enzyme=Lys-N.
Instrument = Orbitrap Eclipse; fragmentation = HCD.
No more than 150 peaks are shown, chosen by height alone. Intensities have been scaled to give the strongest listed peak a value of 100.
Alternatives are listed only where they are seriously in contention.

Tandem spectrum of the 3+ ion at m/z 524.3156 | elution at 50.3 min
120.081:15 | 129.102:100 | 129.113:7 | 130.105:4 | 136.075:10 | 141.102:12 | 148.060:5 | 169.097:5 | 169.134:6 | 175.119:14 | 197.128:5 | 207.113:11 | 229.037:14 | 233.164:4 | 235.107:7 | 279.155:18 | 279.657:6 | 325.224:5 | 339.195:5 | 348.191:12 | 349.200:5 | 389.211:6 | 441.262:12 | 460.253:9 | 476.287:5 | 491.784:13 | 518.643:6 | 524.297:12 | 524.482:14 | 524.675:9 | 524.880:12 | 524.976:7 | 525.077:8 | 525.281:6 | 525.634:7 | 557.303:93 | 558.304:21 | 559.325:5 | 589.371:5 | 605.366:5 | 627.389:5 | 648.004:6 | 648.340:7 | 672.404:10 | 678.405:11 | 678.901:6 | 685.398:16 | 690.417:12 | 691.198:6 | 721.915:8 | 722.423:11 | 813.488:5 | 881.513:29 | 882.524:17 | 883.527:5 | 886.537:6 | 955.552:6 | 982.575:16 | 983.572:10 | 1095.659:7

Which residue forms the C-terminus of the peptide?
It is arginine (R).

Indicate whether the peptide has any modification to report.
No, none to report.

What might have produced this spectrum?
KSFLITPVKPAVDR
Confidence: 0.99

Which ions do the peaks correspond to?
120.081 F immonium, 129.113 R immonium, 141.102 PA-CO internal, 169.097 PA internal, 169.134 PV-CO internal, 175.119 y1, 197.128 PV internal, 207.113 SF-CO internal, 235.107 SF internal, 279.155 y5^2, 279.657 y5^2 isotope, 325.224 PVK internal, 348.191 SFL internal, 389.211 y3, 441.262 y8^2, 460.253 y4, 476.287 b4, 491.784 y9^2, 518.643 p-NH3^3, 557.303 y5, 558.304 y5 isotope, 589.371 b5, 672.404 b6-H2O, 678.405 y12^2, 678.901 y12^2 isotope, 685.398 y6, 690.417 b6, 721.915 y13^2, 722.423 y13^2 isotope, 881.513 y8, 882.524 y8 isotope, 883.527 y8 2nd isotope, 886.537 b8, 982.575 y9, 983.572 y9 isotope, 1095.659 y10